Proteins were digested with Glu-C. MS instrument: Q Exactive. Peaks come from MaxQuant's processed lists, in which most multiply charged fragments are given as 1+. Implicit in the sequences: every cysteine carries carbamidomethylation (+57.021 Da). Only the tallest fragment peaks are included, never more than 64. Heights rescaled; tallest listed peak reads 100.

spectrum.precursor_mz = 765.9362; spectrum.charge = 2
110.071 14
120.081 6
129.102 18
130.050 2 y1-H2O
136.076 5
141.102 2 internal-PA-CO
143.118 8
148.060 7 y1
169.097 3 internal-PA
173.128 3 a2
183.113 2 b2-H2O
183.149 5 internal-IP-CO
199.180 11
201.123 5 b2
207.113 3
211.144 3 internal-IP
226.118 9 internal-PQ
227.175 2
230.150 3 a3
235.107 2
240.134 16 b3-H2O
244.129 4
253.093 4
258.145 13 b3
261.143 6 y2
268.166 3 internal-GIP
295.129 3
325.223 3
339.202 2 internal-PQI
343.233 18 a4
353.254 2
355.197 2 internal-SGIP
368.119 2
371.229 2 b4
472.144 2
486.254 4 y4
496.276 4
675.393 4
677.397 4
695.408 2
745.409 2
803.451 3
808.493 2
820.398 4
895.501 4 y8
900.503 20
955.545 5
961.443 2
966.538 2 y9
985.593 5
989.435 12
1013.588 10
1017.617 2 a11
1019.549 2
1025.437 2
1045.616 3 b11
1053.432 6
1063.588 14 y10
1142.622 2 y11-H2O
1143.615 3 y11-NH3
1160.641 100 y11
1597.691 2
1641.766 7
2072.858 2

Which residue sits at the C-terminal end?
E, glutamate.

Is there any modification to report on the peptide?
The answer is no.

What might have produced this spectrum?
LSGIPPAPRGVPQIE 99%

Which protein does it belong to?
Heat shock 70 kDa protein 1A (HSPA1A, P0DMV8), residues 461 to 475 (not unique: other genes encoding it, 1).

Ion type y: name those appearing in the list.
y1, y2, y4, y8, y9, y10 and y11.